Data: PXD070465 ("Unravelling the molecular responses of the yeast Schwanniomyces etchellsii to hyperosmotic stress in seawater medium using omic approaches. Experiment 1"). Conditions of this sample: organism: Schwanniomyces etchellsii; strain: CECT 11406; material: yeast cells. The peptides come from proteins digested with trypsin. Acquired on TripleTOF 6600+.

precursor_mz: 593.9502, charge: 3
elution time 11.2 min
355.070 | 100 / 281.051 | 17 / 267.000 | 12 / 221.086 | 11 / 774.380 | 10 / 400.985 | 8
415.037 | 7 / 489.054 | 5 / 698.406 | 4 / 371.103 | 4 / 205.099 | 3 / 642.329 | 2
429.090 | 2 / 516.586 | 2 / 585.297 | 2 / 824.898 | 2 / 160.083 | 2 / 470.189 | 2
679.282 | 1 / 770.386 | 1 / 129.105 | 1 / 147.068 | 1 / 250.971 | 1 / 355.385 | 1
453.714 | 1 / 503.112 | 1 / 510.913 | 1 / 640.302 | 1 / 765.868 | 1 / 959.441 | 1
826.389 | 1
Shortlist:
1. MTPSGHNWVQGQGAGPR: 90%
Elemental formula: C75H114N26O23S
Bond coverage: 5 of 16
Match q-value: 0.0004
Measured neutral mass: 1778.829 Da
Residues whose order the peaks leave open: P3-H6, N7-V9, G11-R17
Peaks accounted for: a2 (205.099), y15+++ (516.586), y11++ (585.297), y7 (642.329), y15-NH3++ (765.868), y8 (770.386), y15++ (774.380), y16++ (824.898)